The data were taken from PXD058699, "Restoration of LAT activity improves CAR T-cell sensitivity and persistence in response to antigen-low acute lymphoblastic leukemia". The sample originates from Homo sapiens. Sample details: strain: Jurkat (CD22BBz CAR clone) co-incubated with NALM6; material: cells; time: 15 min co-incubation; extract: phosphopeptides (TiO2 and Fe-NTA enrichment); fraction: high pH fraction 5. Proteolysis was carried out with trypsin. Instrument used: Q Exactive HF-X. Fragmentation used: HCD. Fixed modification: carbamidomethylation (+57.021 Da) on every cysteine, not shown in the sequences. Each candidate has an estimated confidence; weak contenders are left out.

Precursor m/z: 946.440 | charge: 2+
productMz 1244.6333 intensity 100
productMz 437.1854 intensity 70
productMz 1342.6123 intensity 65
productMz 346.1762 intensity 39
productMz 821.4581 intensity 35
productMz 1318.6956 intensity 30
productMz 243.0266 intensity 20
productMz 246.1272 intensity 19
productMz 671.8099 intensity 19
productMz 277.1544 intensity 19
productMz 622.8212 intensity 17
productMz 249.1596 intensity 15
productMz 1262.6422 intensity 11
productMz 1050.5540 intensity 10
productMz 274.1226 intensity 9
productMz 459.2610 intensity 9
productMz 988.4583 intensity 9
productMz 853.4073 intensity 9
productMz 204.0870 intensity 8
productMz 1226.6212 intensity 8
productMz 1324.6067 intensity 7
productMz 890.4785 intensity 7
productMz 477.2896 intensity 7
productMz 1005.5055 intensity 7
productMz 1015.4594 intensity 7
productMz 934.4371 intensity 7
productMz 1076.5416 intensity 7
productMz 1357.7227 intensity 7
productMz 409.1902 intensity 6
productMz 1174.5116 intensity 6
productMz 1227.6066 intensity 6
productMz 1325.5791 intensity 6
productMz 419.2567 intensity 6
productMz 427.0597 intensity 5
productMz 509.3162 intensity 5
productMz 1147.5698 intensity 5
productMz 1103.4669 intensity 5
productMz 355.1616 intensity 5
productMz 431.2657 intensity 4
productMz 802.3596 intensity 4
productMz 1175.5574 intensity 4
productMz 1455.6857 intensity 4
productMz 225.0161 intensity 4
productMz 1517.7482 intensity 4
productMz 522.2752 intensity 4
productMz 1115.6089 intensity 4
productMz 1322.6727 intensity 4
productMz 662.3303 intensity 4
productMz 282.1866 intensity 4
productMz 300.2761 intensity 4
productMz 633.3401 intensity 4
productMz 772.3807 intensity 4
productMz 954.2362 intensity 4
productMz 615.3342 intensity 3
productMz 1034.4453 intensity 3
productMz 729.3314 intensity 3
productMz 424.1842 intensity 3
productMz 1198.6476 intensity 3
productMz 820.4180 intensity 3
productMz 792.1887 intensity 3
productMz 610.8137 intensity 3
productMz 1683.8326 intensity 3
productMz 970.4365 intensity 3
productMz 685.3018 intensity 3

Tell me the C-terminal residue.
Arginine, symbol R.

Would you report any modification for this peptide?
Yep: phosphorylation on S9 and a heavy SILAC label on R16.

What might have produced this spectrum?
YLCIPAADS(ph)PSQNLTR(+6), 99%

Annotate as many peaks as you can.
1244.6333: y12-H3PO4+; 437.1854: b3+; 1342.6123: y12+; 821.4581: y7+; 246.1272: internal-LC-CO; 671.8099: y12++; 277.1544: b2+; 622.8212: y12-H3PO4++; 249.1596: a2+; 274.1226: internal-LC; 988.4583: y8+; 1324.6067: y12-H2O+; 890.4785: y8-H3PO4+; 1005.5055: y9-H3PO4+; 1076.5416: y10-H3PO4+; 1357.7227: y13-H3PO4+; 409.1902: a3+; 1174.5116: y10+; 1325.5791: y12-NH3+; 509.3162: y4+; 1147.5698: y11-H3PO4+; 355.1616: internal-PAAD; 1455.6857: y13+; 1517.7482: y14-H3PO4+; 282.1866: y2+; 970.4365: y8-H2O+

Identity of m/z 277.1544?
The ion observed at m/z 277.1544 is b2+. It represents the first 2 residues (YL), charge 1+.

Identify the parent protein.
Dual specificity protein phosphatase 22 (DUSP22, Q9NRW4), residues 50 to 65.

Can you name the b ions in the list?
b2 and b3.